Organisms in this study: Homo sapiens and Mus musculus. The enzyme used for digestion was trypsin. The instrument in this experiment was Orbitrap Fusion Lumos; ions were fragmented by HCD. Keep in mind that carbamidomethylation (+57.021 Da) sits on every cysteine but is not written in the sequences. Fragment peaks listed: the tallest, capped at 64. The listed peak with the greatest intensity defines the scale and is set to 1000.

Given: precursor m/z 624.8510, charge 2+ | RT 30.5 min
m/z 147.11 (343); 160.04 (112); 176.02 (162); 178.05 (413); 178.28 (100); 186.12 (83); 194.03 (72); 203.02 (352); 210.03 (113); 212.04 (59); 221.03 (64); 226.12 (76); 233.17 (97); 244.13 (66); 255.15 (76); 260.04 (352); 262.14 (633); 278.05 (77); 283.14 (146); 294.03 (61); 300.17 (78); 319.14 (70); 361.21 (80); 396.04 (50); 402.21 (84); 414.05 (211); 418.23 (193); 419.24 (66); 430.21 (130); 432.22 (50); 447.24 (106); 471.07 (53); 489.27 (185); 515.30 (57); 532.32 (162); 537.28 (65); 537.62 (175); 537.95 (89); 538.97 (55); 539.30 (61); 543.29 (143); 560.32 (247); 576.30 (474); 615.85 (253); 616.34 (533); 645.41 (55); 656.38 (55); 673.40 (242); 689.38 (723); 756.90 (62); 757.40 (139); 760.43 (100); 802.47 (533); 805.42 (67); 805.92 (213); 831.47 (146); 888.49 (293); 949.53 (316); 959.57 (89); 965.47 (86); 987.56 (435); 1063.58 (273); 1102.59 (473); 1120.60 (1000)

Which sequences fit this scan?
KGNFILSAGVDK
Probability: 99%

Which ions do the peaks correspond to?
[(147.11, "y1"), (186.12, "b2"), (244.13, "y2-H2O"), (262.14, "y2"), (283.14, "b3-NH3"), (300.17, "b3"), (319.14, "internal-GNF"), (361.21, "y3"), (418.23, "y4"), (419.24, "a4"), (430.21, "b4-NH3"), (432.22, "internal-GNFI"), (447.24, "b4"), (489.27, "y5"), (532.32, "a5"), (543.29, "b5-NH3"), (560.32, "b5"), (576.30, "y6"), (615.85, "p-H2O(2+)"), (616.34, "p-NH3(2+)"), (645.41, "a6"), (656.38, "b6-NH3"), (673.40, "b6"), (689.38, "y7"), (760.43, "b7"), (802.47, "y8"), (831.47, "b8"), (888.49, "b9"), (949.53, "y9"), (959.57, "a10"), (987.56, "b10"), (1063.58, "y10"), (1102.59, "b11"), (1120.60, "y11")]

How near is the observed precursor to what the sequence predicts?
The theoretical value, m/z 624.8510, yields a relative error of 0.0 ppm.

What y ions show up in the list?
y1, y2, y3, y4, y5, y6, y7, y8, y9, y10 and y11.

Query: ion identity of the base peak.
What appears at m/z 1120.60 is y11, namely the last 11 residues (GNFILSAGVDK), charge 1+.